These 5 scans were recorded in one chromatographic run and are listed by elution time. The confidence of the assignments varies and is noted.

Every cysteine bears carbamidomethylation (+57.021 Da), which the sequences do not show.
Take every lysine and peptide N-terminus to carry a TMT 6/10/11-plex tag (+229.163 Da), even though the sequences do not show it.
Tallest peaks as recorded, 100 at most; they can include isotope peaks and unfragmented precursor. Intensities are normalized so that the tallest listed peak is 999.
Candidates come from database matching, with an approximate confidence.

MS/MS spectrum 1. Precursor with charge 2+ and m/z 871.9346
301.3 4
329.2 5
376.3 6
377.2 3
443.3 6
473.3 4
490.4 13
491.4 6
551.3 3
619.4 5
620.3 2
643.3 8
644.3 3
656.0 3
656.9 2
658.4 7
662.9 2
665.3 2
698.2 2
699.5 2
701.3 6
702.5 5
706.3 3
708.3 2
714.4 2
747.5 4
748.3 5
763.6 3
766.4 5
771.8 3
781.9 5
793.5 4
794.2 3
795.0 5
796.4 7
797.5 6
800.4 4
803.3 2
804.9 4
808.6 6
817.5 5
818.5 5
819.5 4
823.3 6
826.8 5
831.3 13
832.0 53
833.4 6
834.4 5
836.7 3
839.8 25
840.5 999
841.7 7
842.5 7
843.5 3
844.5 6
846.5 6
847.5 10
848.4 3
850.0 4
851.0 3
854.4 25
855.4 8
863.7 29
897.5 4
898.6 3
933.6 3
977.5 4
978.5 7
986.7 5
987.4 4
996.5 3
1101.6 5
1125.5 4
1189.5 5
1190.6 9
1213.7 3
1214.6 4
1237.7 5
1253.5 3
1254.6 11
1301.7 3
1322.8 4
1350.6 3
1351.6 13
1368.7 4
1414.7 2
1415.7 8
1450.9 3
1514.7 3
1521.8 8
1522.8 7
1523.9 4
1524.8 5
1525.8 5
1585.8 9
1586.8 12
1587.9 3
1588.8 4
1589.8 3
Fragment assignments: -
Peptide call: VNSGCVM(ox)MENK (0.30); alternatively VNSGCVMM(ox)ENK (0.30)

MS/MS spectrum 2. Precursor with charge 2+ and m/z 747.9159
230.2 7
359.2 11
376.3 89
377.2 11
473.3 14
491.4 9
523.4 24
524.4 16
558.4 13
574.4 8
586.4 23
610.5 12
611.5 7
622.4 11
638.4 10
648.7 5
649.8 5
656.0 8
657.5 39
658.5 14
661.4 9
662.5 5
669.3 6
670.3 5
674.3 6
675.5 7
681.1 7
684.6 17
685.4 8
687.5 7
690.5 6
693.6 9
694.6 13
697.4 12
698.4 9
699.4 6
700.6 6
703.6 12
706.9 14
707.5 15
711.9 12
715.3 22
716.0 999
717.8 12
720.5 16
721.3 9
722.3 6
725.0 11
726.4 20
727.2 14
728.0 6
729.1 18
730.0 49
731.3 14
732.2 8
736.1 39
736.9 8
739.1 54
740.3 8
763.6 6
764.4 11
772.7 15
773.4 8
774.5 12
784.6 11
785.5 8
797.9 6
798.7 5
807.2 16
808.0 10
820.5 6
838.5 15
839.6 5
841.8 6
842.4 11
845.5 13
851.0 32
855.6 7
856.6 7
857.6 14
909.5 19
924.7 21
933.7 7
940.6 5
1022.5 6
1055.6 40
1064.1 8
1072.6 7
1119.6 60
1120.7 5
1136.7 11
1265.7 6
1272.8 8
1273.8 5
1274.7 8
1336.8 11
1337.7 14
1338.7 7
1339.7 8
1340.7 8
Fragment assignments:
376.3	y1
586.4	b3
657.5	b4
726.4	b5-H2O
739.1	prec-H2O++
377.2	y1 isotope
658.5	b4 isotope
Peptide call: ENIASLM(ox)DK (0.99)
Theoretical neutral mass: 1493.8165 Da | Precursor mass error: +0.5 ppm | Intensity explained: 11%

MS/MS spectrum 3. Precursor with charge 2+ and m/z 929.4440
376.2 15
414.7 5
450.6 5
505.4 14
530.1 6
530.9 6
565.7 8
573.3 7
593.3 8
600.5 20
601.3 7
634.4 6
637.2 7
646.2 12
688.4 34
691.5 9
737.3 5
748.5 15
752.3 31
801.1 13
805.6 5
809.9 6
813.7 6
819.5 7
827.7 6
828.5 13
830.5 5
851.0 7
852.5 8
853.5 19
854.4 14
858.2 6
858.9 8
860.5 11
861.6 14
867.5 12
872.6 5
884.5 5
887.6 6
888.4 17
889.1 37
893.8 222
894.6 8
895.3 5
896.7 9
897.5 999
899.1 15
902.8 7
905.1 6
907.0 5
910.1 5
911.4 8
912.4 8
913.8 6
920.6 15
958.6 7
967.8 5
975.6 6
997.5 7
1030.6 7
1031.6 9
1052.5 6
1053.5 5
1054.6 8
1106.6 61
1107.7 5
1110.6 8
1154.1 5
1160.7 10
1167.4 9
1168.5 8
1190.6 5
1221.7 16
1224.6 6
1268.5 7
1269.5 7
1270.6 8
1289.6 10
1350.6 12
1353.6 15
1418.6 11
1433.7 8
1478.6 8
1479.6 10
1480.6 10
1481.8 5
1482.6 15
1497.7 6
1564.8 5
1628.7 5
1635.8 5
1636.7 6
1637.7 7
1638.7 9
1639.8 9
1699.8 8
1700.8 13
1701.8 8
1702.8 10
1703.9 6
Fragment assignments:
1106.6	y7
752.3	b4
1107.7	y7 isotope
Peptide call: M(ox)MEDMNLNEEK (0.60); alternatively MM(ox)EDMNLNEEK (0.30)

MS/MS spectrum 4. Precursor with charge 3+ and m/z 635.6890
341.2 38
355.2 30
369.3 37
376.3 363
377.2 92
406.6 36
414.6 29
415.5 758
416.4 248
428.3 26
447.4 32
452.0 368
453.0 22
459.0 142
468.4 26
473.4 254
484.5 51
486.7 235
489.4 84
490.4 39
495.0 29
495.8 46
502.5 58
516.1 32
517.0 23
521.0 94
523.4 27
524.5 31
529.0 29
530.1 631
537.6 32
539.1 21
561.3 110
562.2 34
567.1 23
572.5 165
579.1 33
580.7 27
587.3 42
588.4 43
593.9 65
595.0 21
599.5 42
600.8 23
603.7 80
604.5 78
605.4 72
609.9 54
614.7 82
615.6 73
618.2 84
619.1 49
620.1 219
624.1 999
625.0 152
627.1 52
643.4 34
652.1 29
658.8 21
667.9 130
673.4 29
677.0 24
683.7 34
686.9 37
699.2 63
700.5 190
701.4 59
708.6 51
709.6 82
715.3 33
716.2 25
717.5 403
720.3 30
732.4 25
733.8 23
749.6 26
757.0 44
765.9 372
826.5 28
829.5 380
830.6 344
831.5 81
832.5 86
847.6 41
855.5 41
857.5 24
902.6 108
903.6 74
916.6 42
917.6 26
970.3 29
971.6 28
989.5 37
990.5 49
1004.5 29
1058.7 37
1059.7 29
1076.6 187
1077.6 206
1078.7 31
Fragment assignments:
376.3	y1
489.4	y2
732.4	y4
829.5	y5
415.5	y5++
916.6	y6
459.0	y6++
603.7	y9++
700.5	b5
902.6	b7
452.0	b7++
989.5	b8
1076.6	b9
765.9	b13++
530.1	b9-H2O++
377.2	y1 isotope
701.4	b5 isotope
903.6	b7 isotope
917.6	y6 isotope
Peptide call: QTGALMASSPQDIK (0.99)
Theoretical neutral mass: 1904.0443 Da | Precursor mass error: +0.5 ppm | Intensity explained: 39%

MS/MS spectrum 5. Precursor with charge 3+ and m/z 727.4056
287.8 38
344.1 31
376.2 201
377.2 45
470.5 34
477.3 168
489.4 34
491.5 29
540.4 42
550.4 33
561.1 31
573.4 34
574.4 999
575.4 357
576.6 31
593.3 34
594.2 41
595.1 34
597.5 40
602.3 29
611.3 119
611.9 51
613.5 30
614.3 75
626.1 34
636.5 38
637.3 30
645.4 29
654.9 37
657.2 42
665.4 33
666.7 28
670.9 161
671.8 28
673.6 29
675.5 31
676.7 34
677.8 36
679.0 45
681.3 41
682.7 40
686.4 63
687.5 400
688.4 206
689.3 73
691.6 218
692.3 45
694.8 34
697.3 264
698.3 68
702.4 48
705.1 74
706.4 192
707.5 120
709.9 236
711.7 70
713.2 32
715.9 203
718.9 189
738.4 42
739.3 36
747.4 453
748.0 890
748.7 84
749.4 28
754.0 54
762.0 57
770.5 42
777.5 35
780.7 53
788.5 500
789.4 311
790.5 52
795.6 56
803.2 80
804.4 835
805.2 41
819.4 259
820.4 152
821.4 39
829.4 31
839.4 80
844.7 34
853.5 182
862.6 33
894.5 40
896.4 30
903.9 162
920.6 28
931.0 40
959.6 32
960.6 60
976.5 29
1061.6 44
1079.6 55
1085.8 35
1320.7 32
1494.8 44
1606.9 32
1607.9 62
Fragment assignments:
376.2	y1
477.3	y2
574.4	y3
687.5	y4
1061.6	y7
697.3	y10++
839.4	y13++
675.5	b5
788.5	b6
747.4	b12++
770.5	b6-H2O
804.4	y12++ or b13++
377.2	y1 isotope
575.4	y3 isotope
688.4	y4 isotope
789.4	b6 isotope
Peptide call: ESGATIPSFM(ox)NIIPTK (0.98)
Theoretical neutral mass: 2179.1964 Da | Precursor mass error: -0.7 ppm | Intensity explained: 45%

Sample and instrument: Source organism: Homo sapiens. Recorded for this sample: run type: fraction series; strain: Jurkat; material: cells; health: T-cell acute lymphoblastic leukemia cell line; time: 4 hours; tmt channels: vehicle (DMSO) x3, ALV1 1 µM, ALV2 1 µM; fraction: 24. Digestion was done with trypsin. Instrument: Orbitrap Fusion Lumos (fragmentation by CID). Expect fragment mass errors of up to 0.5 m/z.